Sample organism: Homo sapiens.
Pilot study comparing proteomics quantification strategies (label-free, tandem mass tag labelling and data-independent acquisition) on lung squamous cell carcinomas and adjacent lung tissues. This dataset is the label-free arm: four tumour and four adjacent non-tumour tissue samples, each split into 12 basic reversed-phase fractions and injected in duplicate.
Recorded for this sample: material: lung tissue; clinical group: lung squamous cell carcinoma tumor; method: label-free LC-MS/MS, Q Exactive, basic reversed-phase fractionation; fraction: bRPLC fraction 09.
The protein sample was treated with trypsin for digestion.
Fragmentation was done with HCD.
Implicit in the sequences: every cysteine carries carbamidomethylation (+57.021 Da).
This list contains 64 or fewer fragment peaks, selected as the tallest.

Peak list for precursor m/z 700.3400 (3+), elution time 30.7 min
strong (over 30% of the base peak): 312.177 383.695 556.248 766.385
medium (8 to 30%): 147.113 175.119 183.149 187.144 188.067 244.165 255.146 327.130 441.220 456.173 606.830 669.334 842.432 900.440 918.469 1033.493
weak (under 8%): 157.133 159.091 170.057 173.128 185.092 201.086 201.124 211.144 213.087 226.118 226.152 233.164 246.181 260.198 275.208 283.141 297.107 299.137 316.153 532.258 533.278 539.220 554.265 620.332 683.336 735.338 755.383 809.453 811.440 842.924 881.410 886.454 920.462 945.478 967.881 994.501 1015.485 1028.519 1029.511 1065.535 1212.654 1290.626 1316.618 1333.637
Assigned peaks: [(175.119, "y1"), (312.177, "y2"), (441.220, "y3"), (556.248, "y4"), (669.334, "y5"), (766.385, "y6"), (383.695, "y6^2"), (881.410, "y7"), (842.432, "y14^2"), (188.067, "b2"), (735.338, "b6"), (945.478, "b8"), (1333.637, "b12"), (539.220, "y4-NH3"), (170.057, "b2-H2O"), (283.141, "b3-H2O"), (1028.519, "b9-H2O"), (1316.618, "b12-NH3"), (173.128, "internal-SL-CO"), (183.149, "internal-PL-CO"), (185.092, "internal-DP-CO"), (201.124, "internal-SL"), (211.144, "internal-PL"), (213.087, "internal-DP"), (316.153, "internal-SLD")]
What it could be:
  [Carbamyl]-GSLDYRPLTTADPIDEHR (90%)
Modifications: carbamylation on the N-terminus; Chemical formula: C89H139N27O32; Matched intensity: 57%; Order taken from the database: G1-S2, L3-D4, Y5-R6, P7-L8, T9-A11